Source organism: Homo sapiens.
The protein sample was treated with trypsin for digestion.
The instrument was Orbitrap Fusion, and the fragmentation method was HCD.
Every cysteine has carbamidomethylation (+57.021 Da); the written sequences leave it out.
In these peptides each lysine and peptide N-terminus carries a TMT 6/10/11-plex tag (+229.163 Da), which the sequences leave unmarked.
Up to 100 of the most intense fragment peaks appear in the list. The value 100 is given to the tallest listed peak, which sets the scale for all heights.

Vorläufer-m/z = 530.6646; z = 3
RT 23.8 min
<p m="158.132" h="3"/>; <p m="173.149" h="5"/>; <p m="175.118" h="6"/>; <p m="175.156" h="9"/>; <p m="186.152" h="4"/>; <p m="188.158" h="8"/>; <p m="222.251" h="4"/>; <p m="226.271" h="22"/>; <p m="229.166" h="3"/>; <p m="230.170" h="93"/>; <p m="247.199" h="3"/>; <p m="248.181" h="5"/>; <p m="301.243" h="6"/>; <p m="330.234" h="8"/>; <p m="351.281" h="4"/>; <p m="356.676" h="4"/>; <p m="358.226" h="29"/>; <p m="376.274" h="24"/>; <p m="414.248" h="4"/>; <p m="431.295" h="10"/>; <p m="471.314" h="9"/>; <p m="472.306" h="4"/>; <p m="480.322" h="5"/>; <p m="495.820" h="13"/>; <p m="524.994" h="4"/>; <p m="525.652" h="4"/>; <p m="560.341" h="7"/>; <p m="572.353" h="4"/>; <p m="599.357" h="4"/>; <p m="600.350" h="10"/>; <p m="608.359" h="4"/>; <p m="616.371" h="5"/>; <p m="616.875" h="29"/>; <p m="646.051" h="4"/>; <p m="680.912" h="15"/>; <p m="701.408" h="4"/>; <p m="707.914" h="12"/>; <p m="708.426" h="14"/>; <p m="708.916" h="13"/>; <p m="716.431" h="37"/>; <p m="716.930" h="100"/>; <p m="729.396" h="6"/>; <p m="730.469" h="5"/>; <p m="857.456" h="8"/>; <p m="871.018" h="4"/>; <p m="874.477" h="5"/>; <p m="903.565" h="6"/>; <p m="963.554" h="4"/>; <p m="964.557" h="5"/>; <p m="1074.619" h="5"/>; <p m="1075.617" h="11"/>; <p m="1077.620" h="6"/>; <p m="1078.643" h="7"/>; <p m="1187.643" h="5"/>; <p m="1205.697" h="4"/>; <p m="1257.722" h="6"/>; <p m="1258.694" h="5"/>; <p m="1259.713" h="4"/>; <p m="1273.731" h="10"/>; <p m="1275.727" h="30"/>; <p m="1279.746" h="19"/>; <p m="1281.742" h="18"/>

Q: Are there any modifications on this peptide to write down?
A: The answer is no.

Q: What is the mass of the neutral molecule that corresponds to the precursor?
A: Evaluating 3 × (m/z − 1.00728) gives 1588.972 Da.

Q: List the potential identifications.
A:
#1 QLEEQKK - 0.99

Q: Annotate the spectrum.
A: 230.17 [intact tag], 330.23 [a1+], 358.23 [b1+], 376.27 [y1+], 431.30 [y3++], 471.31 [b2+], 495.82 [y4++], 524.99 [p-NH3+++], 560.34 [y5++], 572.35 [a3+], 599.36 [b6-NH3++], 600.35 [b3+], 608.36 [y6-NH3++], 616.88 [y6++], 729.40 [b4+], 857.46 [b5+]